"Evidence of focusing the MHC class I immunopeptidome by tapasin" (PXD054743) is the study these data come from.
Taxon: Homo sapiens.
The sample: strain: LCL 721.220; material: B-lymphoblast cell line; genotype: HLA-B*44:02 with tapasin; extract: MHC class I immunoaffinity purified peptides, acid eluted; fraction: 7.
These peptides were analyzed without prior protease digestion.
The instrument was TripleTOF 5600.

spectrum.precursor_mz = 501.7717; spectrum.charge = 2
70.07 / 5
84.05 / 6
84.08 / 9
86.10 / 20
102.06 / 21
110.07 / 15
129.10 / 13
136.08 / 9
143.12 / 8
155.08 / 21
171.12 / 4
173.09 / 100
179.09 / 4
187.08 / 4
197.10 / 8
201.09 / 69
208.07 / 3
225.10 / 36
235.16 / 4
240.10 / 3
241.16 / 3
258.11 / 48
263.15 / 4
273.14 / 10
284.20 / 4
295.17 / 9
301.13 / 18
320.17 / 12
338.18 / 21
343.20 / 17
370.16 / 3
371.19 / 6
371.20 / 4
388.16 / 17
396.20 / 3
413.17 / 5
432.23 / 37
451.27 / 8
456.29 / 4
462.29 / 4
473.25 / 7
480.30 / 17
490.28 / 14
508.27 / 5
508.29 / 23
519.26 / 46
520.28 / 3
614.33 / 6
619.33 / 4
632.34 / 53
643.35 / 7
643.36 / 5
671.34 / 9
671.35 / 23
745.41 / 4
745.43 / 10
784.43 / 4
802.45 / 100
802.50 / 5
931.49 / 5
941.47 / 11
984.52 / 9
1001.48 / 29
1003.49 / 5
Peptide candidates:
  AEGLLSHYL: 99%
Modifications: none | Elemental formula: C46H71N11O14 | Calculated mass: 1001.5182 Da | Precursor error: +10.6 ppm | Matched intensity: 67% | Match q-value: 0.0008 | Protein: Biogenesis of lysosome-related organelles complex 1 subunit 6 (BLOC1S6, Q9UL45) | Organism: Homo sapiens | Precursor neutral mass: 1001.529 Da | Residues whose order the peaks leave open: Y8-L9
Matched peaks:
70.07 / 5 ?
84.05 / 6 ?
84.08 / 9 ?
86.10 / 20 L/I immonium
102.06 / 21 E immonium
110.07 / 15 H immonium
129.10 / 13 ?
136.08 / 9 Y immonium
143.12 / 8 ?
155.08 / 21 ?
171.12 / 4 ?
173.09 / 100 a_2
179.09 / 4 ?
187.08 / 4 ?
197.10 / 8 int(SH-28)
201.09 / 69 b_2
208.07 / 3 ?
225.10 / 36 int(SH)
235.16 / 4 ?
240.10 / 3 ?
241.16 / 3 ?
258.11 / 48 b_3
263.15 / 4 ?
273.14 / 10 int(HY-28)
284.20 / 4 int(GLL)
295.17 / 9 y_2
301.13 / 18 int(HY)
320.17 / 12 ?
338.18 / 21 ?
343.20 / 17 a_4
370.16 / 3 ?
371.19 / 6 b_4
371.20 / 4 ?
388.16 / 17 int(SHY)
396.20 / 3 ?
413.17 / 5 ?
432.23 / 37 y_3
451.27 / 8 int(LLSH)
456.29 / 4 ?
462.29 / 4 ?
473.25 / 7 ?
480.30 / 17 ?
490.28 / 14 ?
508.27 / 5 ?
508.29 / 23 ?
519.26 / 46 y_4
520.28 / 3 ?
614.33 / 6 y_5-18
619.33 / 4 ?
632.34 / 53 y_5
643.35 / 7 ?
643.36 / 5 ?
671.34 / 9 ?
671.35 / 23 ?
745.41 / 4 ?
745.43 / 10 y_6
784.43 / 4 y_7-18
802.45 / 100 y_7
802.50 / 5 ?
931.49 / 5 y_8
941.47 / 11 ?
984.52 / 9 ?
1001.48 / 29 ?
1003.49 / 5 ?